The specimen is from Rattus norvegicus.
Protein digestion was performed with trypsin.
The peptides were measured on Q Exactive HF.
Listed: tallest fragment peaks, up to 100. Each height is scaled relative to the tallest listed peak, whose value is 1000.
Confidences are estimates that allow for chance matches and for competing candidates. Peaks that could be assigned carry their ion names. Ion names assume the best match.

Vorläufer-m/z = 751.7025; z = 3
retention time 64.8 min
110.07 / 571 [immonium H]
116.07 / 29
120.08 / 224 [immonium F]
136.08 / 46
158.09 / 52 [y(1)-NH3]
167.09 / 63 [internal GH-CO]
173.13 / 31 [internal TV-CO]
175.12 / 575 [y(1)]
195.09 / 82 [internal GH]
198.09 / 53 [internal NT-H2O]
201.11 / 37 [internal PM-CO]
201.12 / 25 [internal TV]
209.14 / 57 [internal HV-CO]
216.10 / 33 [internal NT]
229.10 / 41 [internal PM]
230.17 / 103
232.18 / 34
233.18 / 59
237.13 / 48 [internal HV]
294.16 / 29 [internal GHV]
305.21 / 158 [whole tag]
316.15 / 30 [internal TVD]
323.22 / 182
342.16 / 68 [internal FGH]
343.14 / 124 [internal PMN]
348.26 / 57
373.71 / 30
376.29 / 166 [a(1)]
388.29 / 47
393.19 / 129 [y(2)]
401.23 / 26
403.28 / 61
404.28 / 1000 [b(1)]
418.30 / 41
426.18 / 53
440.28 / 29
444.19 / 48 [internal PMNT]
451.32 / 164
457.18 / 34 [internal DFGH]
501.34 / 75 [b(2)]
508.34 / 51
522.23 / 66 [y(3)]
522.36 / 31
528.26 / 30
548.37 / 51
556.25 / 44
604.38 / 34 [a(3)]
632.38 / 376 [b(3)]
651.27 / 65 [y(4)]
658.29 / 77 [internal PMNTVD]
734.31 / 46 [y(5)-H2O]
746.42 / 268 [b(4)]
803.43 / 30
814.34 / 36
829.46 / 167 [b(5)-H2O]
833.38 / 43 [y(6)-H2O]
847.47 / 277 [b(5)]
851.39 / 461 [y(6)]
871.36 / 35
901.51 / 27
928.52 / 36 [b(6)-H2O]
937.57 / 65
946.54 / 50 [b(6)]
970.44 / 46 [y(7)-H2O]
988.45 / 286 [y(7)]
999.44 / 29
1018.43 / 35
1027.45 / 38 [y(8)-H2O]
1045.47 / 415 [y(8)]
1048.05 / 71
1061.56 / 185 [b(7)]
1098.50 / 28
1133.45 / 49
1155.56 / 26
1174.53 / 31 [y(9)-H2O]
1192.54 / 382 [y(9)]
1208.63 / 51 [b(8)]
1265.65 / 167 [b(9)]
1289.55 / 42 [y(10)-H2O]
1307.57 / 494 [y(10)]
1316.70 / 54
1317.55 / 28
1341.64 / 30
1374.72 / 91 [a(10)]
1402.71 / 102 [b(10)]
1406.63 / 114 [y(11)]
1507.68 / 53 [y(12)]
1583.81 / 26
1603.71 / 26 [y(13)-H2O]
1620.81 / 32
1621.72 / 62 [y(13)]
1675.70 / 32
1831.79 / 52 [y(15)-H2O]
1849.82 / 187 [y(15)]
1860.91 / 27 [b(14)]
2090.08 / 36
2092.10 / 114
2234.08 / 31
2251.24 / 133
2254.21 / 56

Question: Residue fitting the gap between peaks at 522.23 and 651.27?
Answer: A gap of 129.04 fits glutamate (E), residue mass 129.04.

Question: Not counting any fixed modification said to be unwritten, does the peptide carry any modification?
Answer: Yes - a TMTpro tag on the N-terminus and dioxidation on W15.

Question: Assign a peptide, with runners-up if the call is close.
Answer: [+304.2071]-VPMNTVDFGHVTEEW[+31.9898]R (strong, 90%)

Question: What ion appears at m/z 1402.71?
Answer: m/z 1402.71, ion b(10), the first 10 residues (VPMNTVDFGH), charge 1+.

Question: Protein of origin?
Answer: Synaptotagmin-1 (Syt1, P21707), residues 245 to 260.

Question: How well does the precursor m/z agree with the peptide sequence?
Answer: The calculated m/z equals 751.7025; accordingly, the error equals 0.0 ppm.